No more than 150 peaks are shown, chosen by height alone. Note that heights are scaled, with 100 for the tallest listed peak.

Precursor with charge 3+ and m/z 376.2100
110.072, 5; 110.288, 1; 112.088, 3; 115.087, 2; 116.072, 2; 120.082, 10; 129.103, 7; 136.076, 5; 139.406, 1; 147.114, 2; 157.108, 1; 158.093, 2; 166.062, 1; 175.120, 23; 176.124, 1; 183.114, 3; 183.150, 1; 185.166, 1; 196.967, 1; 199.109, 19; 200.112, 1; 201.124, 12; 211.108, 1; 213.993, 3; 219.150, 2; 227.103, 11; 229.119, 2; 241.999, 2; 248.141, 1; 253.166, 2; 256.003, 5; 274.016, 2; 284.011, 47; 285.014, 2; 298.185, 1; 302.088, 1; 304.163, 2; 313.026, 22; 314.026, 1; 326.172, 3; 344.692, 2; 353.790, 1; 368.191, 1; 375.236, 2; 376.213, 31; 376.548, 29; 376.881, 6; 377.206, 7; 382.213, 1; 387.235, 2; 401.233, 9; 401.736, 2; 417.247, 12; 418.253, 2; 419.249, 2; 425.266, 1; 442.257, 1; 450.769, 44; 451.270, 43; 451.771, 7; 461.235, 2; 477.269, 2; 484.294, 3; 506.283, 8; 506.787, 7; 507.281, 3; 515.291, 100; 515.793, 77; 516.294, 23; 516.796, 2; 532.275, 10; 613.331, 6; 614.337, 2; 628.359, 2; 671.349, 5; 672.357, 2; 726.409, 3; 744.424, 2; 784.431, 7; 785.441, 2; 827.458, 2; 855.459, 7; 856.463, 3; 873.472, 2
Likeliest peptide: PEVLRDLER
How sure: 0.90
Mass error: -5.4 ppm; Bonds covered: 8 of 8; Source protein: BLOC-1-related complex subunit 6 (BORCS6, Q96GS4); Position in protein: 258-266; Species: Homo sapiens; Observed mass: 1125.608 Da
Annotation:
- imm(R-NH3), 112.088
- y1-H2O, 157.108
- y1-NH3, 158.093
- y1, 175.120
- y1+i, 176.124
- a2, 199.109
- a2+i, 200.112
- internal EV-CO, 201.124
- internal EV-H2O, 211.108
- b2, 227.103
- internal EV, 229.119
- b5²⁺, 298.185
- y2, 304.163
- b3, 326.172
- y5²⁺, 344.692
- parent³⁺, 376.213
- parent³⁺+i, 376.548
- parent³⁺+2i, 376.881
- y6²⁺, 401.233
- y6²⁺+i, 401.736
- y3, 417.247
- y3+i, 418.253
- y7-NH3²⁺, 442.257
- y7²⁺, 450.769
- y7²⁺+i, 451.270
- y7²⁺+2i, 451.771
- internal VLRD, 484.294
- y8-H2O²⁺, 506.283
- y8-H2O²⁺+i, 506.787
- y8²⁺, 515.291
- y8²⁺+i, 515.793
- y8²⁺+2i, 516.294
- y8²⁺+3i, 516.796
- y4, 532.275
- y5-NH3, 671.349
- y5-NH3+i, 672.357
- y6-NH3, 784.431
- y6-NH3+i, 785.441

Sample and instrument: Taxonomy: Homo sapiens. The technique used to fragment the peptides was HCD.